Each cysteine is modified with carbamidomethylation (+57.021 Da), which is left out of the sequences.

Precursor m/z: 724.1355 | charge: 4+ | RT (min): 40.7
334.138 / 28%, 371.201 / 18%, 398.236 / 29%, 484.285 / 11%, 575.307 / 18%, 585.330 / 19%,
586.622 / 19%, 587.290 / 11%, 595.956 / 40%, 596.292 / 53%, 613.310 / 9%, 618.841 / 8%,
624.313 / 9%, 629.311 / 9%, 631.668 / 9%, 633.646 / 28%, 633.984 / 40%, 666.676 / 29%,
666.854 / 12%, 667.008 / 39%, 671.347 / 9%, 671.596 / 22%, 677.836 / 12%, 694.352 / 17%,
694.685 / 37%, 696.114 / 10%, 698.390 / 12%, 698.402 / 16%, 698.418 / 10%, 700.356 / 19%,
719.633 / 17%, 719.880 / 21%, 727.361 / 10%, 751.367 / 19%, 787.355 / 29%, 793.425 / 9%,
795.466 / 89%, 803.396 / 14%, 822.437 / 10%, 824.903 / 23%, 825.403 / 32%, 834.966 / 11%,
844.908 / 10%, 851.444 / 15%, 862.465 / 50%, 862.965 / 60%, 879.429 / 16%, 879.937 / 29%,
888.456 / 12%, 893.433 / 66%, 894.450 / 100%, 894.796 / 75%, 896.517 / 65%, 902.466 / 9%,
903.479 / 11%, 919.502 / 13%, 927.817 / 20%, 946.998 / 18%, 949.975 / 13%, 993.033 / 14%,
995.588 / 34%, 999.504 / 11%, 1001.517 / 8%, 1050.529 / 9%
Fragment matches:
371.201 → y3 +HSK
484.285 → y4 +I
585.330 → y5 +T
698.418 → y6 +L
795.466 → y7 +P
398.236 → y7²⁺
896.517 → y8 +T
995.588 → y9 +V
834.966 → y14²⁺
903.479 → y15²⁺ +H
946.998 → y16²⁺ +S
631.668 → y16³⁺
822.437 → y21³⁺
851.444 → y22³⁺ +S
894.450 → y23³⁺ +E
803.396 → b7
902.466 → b8 +V
1001.517 → b9 +V
613.310 → b11²⁺ +SH
677.836 → b12²⁺ +E
751.367 → b13²⁺ +F
824.903 → b14²⁺ +F
893.433 → b15²⁺ +H
595.956 → b15³⁺
949.975 → b16²⁺ +I
633.646 → b16³⁺
999.504 → b17²⁺ +V
666.676 → b17³⁺
700.356 → b18³⁺ +T
671.347 → b6-NH3
719.633 → prec-H2O⁴⁺
719.880 → prec-NH3⁴⁺
596.292 → b15³⁺ 13C
633.984 → b16³⁺ 13C
667.008 → b17³⁺ 13C
825.403 → b14²⁺ 13C
Proposed peptides: {"LVESMKDVVSHEFFHIVTPLTIHSK": "firm, 99%"}
Modified residues: none

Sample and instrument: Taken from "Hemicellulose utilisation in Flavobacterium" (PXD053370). The sample derives from Flavobacterium sp. F52. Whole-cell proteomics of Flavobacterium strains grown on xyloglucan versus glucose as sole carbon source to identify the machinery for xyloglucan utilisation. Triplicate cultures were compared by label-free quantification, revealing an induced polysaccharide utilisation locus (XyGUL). Sample details: strain: DSM2064 (UW101); material: whole cells; medium: minimal A medium with glucose. Protease used: trypsin. Measurements were performed with Orbitrap Fusion as the instrument.